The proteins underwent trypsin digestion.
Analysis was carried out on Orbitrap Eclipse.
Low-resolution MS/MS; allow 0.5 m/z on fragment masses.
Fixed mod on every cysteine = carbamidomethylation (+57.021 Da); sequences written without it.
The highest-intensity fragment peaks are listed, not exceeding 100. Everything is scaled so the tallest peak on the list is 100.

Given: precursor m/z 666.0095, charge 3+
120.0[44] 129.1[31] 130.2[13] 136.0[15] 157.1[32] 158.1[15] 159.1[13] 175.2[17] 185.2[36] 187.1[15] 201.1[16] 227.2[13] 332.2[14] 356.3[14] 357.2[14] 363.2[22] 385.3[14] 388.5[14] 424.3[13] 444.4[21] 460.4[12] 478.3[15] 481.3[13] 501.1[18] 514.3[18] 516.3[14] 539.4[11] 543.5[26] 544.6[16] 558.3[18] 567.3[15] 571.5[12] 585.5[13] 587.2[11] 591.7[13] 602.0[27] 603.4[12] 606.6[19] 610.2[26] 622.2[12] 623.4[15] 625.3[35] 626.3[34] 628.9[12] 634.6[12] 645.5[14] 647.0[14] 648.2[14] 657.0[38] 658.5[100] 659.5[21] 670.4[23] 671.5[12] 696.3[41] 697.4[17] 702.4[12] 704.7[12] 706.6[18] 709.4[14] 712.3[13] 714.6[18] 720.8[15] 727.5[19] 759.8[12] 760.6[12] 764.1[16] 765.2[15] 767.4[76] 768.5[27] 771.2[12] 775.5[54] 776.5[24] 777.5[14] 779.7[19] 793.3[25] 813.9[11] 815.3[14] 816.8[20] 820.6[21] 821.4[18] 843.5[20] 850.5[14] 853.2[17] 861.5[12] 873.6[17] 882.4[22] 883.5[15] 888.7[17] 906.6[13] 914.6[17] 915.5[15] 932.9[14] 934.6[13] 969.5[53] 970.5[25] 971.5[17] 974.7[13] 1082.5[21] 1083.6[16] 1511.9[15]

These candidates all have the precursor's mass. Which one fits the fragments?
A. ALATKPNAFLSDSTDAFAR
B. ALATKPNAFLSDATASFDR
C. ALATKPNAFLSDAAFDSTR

Option C. Matched fragment ions of the b and y series: 16 for A, 14 for B and 18 for C.

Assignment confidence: 0.99
Assigned peaks:
175.2: y1 +R
363.2: y3 +ST
478.3: y4 +D
625.3: y5 +F
696.3: y6 +A
882.4: y8 +DA
969.5: y9 +S
1082.5: y10 +L
820.6: y15++
906.6: y17++ +AT
185.2: b2 +AL
357.2: b4 +AT
914.6: b9
514.3: b10++ +L
157.1: y1-H2O or a2
767.4: b8 or y7
120.0: Imm-F
697.4: y6 iso1
883.5: y8 iso1
970.5: y9 iso1
1083.6: y10 iso1